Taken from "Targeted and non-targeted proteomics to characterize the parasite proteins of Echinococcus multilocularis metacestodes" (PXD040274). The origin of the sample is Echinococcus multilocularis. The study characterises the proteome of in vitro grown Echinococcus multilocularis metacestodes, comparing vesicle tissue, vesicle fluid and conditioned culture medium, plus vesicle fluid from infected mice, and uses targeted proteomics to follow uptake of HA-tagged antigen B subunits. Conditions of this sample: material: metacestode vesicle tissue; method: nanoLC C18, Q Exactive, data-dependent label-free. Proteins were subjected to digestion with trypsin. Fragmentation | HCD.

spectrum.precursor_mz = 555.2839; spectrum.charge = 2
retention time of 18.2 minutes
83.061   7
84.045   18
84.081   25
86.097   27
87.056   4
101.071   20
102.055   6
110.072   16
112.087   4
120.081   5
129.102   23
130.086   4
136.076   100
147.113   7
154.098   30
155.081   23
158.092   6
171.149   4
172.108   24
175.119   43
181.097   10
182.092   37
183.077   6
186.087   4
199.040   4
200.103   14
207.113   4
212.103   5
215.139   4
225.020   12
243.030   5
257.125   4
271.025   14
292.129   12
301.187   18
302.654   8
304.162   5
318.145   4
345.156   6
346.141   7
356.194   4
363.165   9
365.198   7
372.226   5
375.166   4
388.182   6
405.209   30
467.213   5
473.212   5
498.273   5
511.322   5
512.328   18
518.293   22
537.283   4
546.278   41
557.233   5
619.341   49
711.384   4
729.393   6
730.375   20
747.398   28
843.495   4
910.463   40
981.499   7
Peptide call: QAYQTITER
Conf.: almost certain, 99%
Elemental formula: C47H76N14O17
Monoisotopic mass: 1108.5513 Da
Species: Echinococcus multilocularis
Neutral mass: 1108.553 Da
Order not shown by the fragments: none
Peak identities:
* 84.045 = E-H2O immonium
* 86.097 = L/I immonium
* 101.071 = a1
* 102.055 = E immonium
* 112.087 = R-NH3 immonium
* 136.076 = Y immonium
* 158.092 = y1-NH3
* 172.108 = a2
* 175.119 = y1
* 182.092 = b2-H2O
* 183.077 = b2-NH3
* 200.103 = b2
* 215.139 = TI internal
* 292.129 = YQ internal
* 304.162 = y2
* 345.156 = b3-H2O
* 346.141 = b3-NH3
* 363.165 = b3
* 365.198 = y6-H2O++
* 388.182 = y3-NH3
* 405.209 = y3
* 473.212 = b4-H2O
* 518.293 = y4
* 546.278 = prec-H2O++
* 619.341 = y5
* 729.393 = y6-H2O
* 730.375 = y6-NH3
* 747.398 = y6
* 910.463 = y7
* 981.499 = y8